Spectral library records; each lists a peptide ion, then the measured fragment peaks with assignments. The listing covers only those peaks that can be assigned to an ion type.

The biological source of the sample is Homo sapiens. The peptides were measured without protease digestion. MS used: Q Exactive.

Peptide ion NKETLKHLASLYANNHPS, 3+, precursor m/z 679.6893
  203.102 (59) y(2)
  226.118 (24) b(2)-NH3
  243.145 (16) b(2)
  354.178 (8) b(3)-H2O
  372.188 (18) b(3)
  437.189 (7) internal-ANNH
  586.319 (11) b(5)
  639.280 (37) y(6)
  662.318 (8) y(12) 2+
  782.911 (10) y(14) 2+
  802.347 (76) y(7)
  833.449 (53) y(15) 2+
  851.464 (13) b(7)
  915.429 (21) y(8)
  917.972 (10) b(16) 2+
  936.561 (16) a(8)
  947.533 (15) b(8)-NH3
  964.562 (34) b(8)
  1002.463 (66) y(9)
  1007.594 (9) a(9)
  1018.569 (16) b(9)-NH3
  1035.590 (29) b(9)
  1073.498 (81) y(10)
  1122.626 (21) b(10)
  1186.577 (22) y(11)
  1207.712 (14) a(11)
  1217.687 (13) b(11)-H2O
  1235.708 (37) b(11)
  1323.644 (14) y(12)
  1398.773 (24) b(12)
  1451.749 (11) y(13)
  1469.813 (18) b(13)
  1583.853 (13) b(14)
  1680.866 (13) b(15)-NH3
  1697.899 (38) b(15)
  1776.897 (30) y(16)-H2O
  1794.913 (79) y(16)
  1806.958 (25) a(16)
  1817.922 (19) b(16)-NH3
  1834.961 (35) b(16)
  2037.048 (100) precursor
Confidence in the match: 99%

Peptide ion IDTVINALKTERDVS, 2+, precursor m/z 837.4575
  229.118 (1) b(2)
  312.156 (3) b(3)-H2O
  330.167 (5) b(3)
  411.223 (4) b(4)-H2O
  429.234 (3) b(4)
  476.247 (3) y(4)
  557.801 (2) y(10)-H2O 2+
  706.329 (6) y(6)
  735.406 (2) b(13) 2+
  828.451 (3) precursor-H2O 2+
  828.933 (3) precursor-NH3 2+
  834.430 (5) y(7)
  947.518 (3) y(8)
  1018.547 (9) y(9)
  1132.599 (11) y(10)
  1245.669 (19) y(11)
  1445.800 (10) y(13)
  1673.907 (100) precursor
Confidence in the match: 99%

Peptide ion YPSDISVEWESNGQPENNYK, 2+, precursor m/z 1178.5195
  136.075 (3) immonium Y
  233.128 (6) a(2)
  300.119 (12) internal-PSD
  310.173 (4) y(2)
  413.201 (11) internal-PSDI
  424.217 (4) y(3)
  455.187 (3) internal-PENN
  463.182 (17) b(4)
  538.262 (8) y(4)
  548.273 (18) a(5)
  576.267 (10) b(5)
  618.255 (3) internal-PENNY
  747.332 (17) y(6)-NH3
  764.357 (100) y(6)
  892.413 (4) y(7)
  949.441 (10) y(8)
  1063.481 (7) y(9)
  1150.515 (22) y(10)
  1206.527 (4) b(10)
  1262.550 (5) y(11)-NH3
  1279.543 (13) y(11)
  1465.611 (4) y(12)
  1575.642 (4) b(14)-NH3
  1592.664 (32) b(14)
  1763.750 (9) y(15)-NH3
  1780.771 (16) y(15)
  2095.937 (6) y(18)
  2356.027 (44) precursor
Confidence in the match: 99%